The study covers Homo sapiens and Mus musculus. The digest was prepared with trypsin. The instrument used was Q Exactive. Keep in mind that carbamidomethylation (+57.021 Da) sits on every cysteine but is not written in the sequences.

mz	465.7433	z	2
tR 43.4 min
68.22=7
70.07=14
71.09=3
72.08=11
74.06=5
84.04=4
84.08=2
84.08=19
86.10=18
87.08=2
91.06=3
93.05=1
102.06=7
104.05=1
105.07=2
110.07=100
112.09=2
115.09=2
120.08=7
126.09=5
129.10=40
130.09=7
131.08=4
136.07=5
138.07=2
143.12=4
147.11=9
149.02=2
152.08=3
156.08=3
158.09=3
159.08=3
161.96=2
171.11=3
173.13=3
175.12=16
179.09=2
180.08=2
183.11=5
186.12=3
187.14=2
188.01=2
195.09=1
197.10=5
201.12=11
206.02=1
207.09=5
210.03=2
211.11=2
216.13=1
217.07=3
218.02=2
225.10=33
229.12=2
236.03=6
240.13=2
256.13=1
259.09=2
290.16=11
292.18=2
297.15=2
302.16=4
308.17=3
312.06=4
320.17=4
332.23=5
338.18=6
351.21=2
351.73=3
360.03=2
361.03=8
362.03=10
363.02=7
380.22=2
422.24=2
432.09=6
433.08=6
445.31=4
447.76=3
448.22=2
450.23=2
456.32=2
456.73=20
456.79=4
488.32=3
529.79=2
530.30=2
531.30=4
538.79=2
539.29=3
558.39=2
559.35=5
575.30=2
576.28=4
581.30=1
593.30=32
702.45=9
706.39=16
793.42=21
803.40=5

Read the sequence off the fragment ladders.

The precursor ion (m/z 465.7433, charge 2+) has a neutral mass of 929.472 Da.

y ladder (C-terminus first), start = water + proton (19.018):
y1 175.12: +156.10 = R
y? 706.39: +531.27 = a stretch of undetermined residues
y? 793.42: +87.03 = S
Intact peptide (MH+) less the final y ion: 137.06 = H

We read the b series from the N-terminus, starting from a proton (1.007):
b2 225.10: +224.09 = a gap that may be H + S (this step gives no order)
b3 338.18: +113.08 = L/I
b? 593.30: +255.12 = a stretch of undetermined residues
From the last b ion up to MH+ less water: 319.17 = a gap that may be R + Y (this step gives no order)

Between the cleavages of b 593.30 and y 175.12, by the precursor mass: 163.07 = Y

These singly charged ions give only part of the sequence: HSL<gap 255.12>YR. Any L could be I.

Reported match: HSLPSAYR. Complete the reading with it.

- PSA: calculated 255.122, observed 255.12
Its calculated mass is 929.472 Da, and the precursor gives 929.472.

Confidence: firm
Explained peaks: 70.07 -> imm P, 86.10 -> imm L/I, 110.07 -> imm H, 112.09 -> imm R-NH3, 131.08 -> int. SA-CO, 136.07 -> imm Y, 158.09 -> y1-NH3, 159.08 -> int. SA, 173.13 -> int. SL-CO, 175.12 -> y1, 183.11 -> int. SL-H2O, 197.10 -> a2, 201.12 -> int. SL, 207.09 -> b2-H2O, 225.10 -> b2, 256.13 -> int. PSA, 297.15 -> b6++, 320.17 -> b3-H2O, 338.18 -> b3, 575.30 -> b6-H2O, 576.28 -> y5-NH3, 593.30 -> b6, 706.39 -> y6, 793.42 -> y7